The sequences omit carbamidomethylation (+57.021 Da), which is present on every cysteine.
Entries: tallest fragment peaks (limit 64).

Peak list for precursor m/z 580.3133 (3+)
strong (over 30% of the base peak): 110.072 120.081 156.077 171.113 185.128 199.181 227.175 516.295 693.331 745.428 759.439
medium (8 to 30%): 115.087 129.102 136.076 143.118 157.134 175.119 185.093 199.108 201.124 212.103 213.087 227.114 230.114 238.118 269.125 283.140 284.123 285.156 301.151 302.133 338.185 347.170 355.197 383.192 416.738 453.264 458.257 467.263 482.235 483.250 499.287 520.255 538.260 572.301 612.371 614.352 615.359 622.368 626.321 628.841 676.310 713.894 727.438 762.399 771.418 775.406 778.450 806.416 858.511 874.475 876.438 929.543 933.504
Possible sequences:
* TPNGLILSHLPNGPTAH (99%)
Formula: C77H123N23O23; Precursor mass error: +1.1 ppm; Share of listed intensity explained: 40%; Cleavages seen: 9 of 16; Protein: Ribosome production factor 1 (RPF1, Q9H9Y2); Position in protein: 204-220; Protein's organism: Homo sapiens; Neutral mass: 1737.918 Da; Residues whose order the peaks leave open: T1-P2, G4-L5, L7-H9, P11-N12, G13-T15
Ions assigned:
* 110.07 = immonium H
* 156.08 = y(1)+
* 171.11 = a(2)+
* 199.11 = b(2)+
* 227.11 = y(2)+
* 269.13 = internal PNG
* 285.16 = a(3)+
* 338.19 = internal LSH
* 347.17 = y(7)++
* 458.26 = b(9)-H2O++
* 467.26 = b(9)++
* 482.24 = y(5)+
* 538.26 = internal PNGPTA
* 572.30 = y(11)++
* 628.84 = y(12)++
* 676.31 = y(7)-NH3+
* 693.33 = y(7)+
* 713.89 = y(14)++
* 762.40 = y(15)-NH3++
* 778.45 = b(8)-H2O+
* 806.42 = y(8)+

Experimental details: organism=Homo sapiens. Experimental condition: material: formalin-fixed paraffin-embedded tumor tissue; clinical group: diffuse large B-cell lymphoma; mixed: patient tumor and super-SILAC cell line standard; extract: tryptic peptides, strong anion exchange fractionation. Fragmentation used: HCD.